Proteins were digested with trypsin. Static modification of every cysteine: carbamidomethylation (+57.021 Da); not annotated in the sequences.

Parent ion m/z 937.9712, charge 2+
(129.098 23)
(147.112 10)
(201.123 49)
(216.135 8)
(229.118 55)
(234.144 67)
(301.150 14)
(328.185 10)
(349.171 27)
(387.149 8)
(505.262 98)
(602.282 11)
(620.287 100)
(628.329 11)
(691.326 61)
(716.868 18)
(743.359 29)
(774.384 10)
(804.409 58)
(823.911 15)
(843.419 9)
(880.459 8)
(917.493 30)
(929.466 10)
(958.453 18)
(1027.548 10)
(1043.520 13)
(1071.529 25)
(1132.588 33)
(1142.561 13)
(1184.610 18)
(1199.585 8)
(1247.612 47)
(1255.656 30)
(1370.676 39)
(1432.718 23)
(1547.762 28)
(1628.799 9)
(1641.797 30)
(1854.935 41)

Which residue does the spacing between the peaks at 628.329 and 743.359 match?
Taking the difference yields 115.030, in agreement with aspartate (D), residue mass 115.027.

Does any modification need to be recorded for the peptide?
The answer is yes: deamidation on N13.

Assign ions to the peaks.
{"y(1)+ +K": 147.11, "y(2)+ +S": 234.14, "y(3)+ +D": 349.17, "y(5)+ +GV": 505.26, "y(6)+ +N[Deamidated]": 620.29, "y(7)+ +A": 691.33, "y(8)+ +L": 804.41, "y(9)+ +I": 917.49, "y(11)+ +SQ": 1132.59, "y(12)+ +D": 1247.61, "y(14)+ +GK": 1432.72, "y(14)++": 716.87, "y(15)+ +D": 1547.76, "y(15)++": 774.38, "y(16)++ +V": 823.91, "y(17)++ +I": 880.46, "b(2)+ +DI": 229.12, "b(3)+ +V": 328.19, "b(6)+ +DGK": 628.33, "b(7)+ +D": 743.36, "b(9)+ +SQ": 958.45, "b(10)+ +I": 1071.53, "b(11)+ +L": 1184.61, "b(12)+ +A": 1255.66, "b(13)+ +N[Deamidated]": 1370.68, "b(16)+ +GVD": 1641.80, "y(2)-H2O+": 216.14, "y(6)-H2O+": 602.28, "y(10)-H2O+": 1027.55, "y(16)-H2O+": 1628.80, "a(2)+": 201.12, "p-NH3++": 929.47, "int. DGK": 301.15, "int. N[Deamidated]GVD": 387.15}

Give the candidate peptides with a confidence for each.
  DIVDGKDSQILAN[Deamidated]GVDSK	0.99